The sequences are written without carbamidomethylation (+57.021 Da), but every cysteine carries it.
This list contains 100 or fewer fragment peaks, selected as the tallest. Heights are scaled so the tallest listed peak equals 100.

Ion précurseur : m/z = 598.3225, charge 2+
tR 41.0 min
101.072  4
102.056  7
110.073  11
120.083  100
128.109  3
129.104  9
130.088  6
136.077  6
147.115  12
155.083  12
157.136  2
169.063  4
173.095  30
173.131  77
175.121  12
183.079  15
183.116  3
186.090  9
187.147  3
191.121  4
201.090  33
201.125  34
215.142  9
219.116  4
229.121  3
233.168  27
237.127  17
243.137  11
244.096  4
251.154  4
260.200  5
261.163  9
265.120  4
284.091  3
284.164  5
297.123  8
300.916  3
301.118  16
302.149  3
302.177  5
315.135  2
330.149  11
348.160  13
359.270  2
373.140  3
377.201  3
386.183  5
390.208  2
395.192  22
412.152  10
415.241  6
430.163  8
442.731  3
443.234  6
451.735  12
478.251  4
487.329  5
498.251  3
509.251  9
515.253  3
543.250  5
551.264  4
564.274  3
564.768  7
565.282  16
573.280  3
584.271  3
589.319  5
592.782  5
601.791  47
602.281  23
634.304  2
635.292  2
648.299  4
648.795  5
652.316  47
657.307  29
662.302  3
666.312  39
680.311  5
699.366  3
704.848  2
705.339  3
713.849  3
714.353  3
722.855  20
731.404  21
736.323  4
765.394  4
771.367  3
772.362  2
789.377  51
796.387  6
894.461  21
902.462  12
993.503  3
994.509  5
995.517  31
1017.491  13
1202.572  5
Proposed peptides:
* SLTYEDQVIK [confident, 99%]
Modified residues: none | Chemical formula: C53H86N12O19 | Calculated mass: 1194.6132 Da | Bonds covered: 7 of 9 | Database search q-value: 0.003 | Observed mass: 1194.630 Da | Peptide ends: one end was not made by the enzyme
Ion assignments:
- 101.072: imm. Q
- 102.056: imm. E
- 129.104: y(1)-H2O
- 130.088: y(1)-NH3
- 136.077: imm. Y
- 147.115: y(1)
- 173.131: a(2)
- 183.116: b(2)-H2O
- 201.125: b(2)
- 260.200: y(2)
- 284.164: b(3)-H2O
- 302.177: b(3)
- 359.270: y(3)
- 373.140: internal EDQ
- 487.329: y(4)
- 589.319: p-H2O^2+
- 731.404: y(6)
- 894.461: y(7)
- 995.517: y(8)

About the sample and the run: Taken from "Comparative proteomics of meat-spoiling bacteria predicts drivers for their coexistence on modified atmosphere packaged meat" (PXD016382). Experimental condition: material: bacterial cells; medium: meat simulation medium; time: exponential growth phase. Proteins were cut into peptides with trypsin. Note that the data were acquired on Q Exactive HF-X with HCD fragmentation.